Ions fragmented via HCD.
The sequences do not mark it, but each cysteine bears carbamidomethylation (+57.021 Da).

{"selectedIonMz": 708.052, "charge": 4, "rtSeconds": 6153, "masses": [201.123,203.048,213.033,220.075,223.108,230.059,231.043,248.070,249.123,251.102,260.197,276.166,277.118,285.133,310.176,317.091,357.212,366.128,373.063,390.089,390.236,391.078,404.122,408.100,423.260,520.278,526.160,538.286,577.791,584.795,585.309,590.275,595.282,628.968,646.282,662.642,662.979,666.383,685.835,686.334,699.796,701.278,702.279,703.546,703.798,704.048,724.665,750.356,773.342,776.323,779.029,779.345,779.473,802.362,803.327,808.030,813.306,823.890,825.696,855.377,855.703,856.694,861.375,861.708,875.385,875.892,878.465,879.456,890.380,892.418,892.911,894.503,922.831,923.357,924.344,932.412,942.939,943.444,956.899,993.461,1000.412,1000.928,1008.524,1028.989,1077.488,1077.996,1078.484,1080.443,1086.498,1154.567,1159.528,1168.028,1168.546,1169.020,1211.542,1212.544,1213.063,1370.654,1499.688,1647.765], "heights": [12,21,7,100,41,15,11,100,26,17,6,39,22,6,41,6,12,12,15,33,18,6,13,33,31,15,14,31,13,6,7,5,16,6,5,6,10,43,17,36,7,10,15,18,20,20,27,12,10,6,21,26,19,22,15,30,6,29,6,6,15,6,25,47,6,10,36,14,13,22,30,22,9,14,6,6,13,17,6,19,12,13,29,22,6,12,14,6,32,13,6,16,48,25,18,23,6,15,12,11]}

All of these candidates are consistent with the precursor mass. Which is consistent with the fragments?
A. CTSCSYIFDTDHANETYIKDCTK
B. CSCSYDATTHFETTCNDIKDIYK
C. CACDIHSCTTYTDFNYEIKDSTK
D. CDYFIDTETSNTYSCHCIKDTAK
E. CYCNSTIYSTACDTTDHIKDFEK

Option B. Matching b and y ions: 2 for A, 33 for B, 3 for C, 1 for D and 1 for E.

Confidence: confident
Peaks accounted for: 220.08 -> a2; 223.11 -> internal-SY-CO; 230.06 -> b2-H2O; 248.07 -> b2; 249.12 -> internal-FE-CO; 251.10 -> internal-SY; 277.12 -> internal-FE; 285.13 -> internal-HF; 310.18 -> y2; 357.21 -> internal-DIK; 366.13 -> internal-SYD; 390.09 -> b3-H2O; 390.24 -> y6²⁺; 408.10 -> b3; 423.26 -> y3; 520.28 -> y4-H2O; 526.16 -> internal-CSYD; 538.29 -> y4; 584.80 -> y9²⁺; 595.28 -> y14³⁺; 628.97 -> y15³⁺; 646.28 -> y21⁴⁺; 662.64 -> y16³⁺; 662.98 -> y16³⁺ M+1; 666.38 -> y5; 685.84 -> y11²⁺; 686.33 -> y17³⁺; 703.55 -> prec-H2O⁴⁺; 703.80 -> prec-NH3⁴⁺; 704.05 -> prec-NH3⁴⁺ M+1; 724.67 -> y18³⁺; 750.36 -> y12²⁺; 779.03 -> y19³⁺; 779.47 -> y6; 808.03 -> y20³⁺; 823.89 -> y13²⁺; 861.38 -> y21³⁺; 861.71 -> y21³⁺ M+1; 890.38 -> y22³⁺; 892.42 -> y14²⁺; 892.91 -> y14²⁺ M+1; 894.50 -> y7; 942.94 -> y15²⁺; 943.44 -> y15²⁺ M+1; 993.46 -> y16²⁺; 1008.52 -> y8; 1028.99 -> y17²⁺; 1077.49 -> y18-H2O²⁺; 1078.00 -> y18-NH3²⁺; 1086.50 -> y18²⁺; 1159.53 -> y19-NH3²⁺; 1168.03 -> y19²⁺; 1168.55 -> y9; 1211.54 -> y20²⁺; 1370.65 -> y11; 1499.69 -> y12